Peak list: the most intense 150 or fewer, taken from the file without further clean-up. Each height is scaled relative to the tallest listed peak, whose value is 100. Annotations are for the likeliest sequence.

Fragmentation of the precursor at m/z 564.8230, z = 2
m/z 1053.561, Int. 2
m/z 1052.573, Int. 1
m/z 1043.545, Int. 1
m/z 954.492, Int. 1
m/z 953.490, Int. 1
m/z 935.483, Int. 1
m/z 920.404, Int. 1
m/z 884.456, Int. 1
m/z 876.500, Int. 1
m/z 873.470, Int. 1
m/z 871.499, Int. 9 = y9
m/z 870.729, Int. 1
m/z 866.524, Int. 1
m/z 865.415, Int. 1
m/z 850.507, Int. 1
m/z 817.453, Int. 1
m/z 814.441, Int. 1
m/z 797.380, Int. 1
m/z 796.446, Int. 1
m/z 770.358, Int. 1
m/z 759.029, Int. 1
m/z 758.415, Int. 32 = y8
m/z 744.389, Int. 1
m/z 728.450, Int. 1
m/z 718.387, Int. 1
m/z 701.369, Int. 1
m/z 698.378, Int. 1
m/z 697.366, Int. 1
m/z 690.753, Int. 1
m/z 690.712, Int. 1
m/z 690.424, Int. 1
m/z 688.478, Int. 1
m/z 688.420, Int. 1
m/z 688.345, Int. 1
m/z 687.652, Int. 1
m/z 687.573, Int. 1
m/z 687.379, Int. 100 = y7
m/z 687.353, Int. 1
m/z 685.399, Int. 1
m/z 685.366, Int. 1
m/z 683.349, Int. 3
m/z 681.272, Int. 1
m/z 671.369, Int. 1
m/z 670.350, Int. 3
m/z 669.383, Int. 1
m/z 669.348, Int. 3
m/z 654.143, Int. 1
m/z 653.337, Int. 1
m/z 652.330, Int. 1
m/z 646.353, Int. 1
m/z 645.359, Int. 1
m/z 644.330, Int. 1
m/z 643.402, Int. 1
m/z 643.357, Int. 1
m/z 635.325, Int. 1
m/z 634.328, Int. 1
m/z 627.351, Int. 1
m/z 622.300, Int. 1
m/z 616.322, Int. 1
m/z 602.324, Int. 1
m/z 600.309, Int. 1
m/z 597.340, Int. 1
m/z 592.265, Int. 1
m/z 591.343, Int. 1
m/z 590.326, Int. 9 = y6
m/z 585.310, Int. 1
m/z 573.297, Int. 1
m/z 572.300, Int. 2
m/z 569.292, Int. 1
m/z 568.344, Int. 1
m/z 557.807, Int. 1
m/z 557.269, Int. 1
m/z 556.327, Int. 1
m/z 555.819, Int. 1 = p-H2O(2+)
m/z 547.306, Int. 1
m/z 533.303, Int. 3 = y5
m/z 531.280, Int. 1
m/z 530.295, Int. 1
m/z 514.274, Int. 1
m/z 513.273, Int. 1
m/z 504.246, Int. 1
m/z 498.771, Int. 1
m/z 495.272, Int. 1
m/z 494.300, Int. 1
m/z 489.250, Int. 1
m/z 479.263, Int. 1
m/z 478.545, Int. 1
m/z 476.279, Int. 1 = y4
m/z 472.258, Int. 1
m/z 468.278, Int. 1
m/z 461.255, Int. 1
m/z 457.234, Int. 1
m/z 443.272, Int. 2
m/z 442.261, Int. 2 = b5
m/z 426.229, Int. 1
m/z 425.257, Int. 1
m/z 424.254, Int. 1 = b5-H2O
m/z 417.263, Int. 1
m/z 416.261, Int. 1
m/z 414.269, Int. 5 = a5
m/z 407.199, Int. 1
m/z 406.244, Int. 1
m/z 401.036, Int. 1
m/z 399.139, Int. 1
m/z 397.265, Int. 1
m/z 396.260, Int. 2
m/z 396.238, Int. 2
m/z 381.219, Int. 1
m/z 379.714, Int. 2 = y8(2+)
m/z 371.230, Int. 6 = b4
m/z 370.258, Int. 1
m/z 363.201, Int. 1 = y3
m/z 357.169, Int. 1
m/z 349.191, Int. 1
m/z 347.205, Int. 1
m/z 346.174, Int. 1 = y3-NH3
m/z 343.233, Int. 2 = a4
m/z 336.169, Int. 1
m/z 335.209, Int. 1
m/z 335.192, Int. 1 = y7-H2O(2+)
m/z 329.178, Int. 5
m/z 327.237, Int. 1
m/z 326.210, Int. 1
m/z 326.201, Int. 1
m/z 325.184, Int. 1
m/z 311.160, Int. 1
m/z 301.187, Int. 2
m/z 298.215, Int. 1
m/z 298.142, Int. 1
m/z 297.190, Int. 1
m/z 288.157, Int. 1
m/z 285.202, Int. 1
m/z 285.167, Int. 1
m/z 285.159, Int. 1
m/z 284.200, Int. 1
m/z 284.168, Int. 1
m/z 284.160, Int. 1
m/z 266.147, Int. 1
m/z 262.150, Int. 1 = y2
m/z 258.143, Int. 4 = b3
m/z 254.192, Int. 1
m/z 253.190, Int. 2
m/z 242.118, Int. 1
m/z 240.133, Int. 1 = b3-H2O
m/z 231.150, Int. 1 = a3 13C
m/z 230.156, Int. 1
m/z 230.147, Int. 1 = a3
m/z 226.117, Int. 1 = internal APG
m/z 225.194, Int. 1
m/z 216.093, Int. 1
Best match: SGLLAPGGLTSR
Confidence: 0.99
Elemental formula: C48H85N15O16
Error: +1.4 ppm
Cleavages seen: 8 of 11
Protein's organism: Caulobacter vibrioides
Neutral mass: 1127.631 Da
Residues the ladder does not order: S1-L3, S11-R12

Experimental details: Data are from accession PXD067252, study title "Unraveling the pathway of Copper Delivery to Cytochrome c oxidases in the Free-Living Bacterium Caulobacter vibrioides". Species of origin: Caulobacter vibrioides NA1000. The study examines how Caulobacter vibrioides delivers copper to its aa3-type and cbb3-type cytochrome c oxidases, including the roles of the FixI ATPase, the PccA chaperone, CtaG and the outer membrane receptor TccA. Label-free proteomics compared whole-cell proteomes of wild type and Cu-trafficking or oxidase mutants, and of cells grown aerobically or microaerobically in PYE medium. Recorded for this sample: strain: NA1000; material: whole cells. enzyme=trypsin. The mass spectrometer was timsTOF Pro.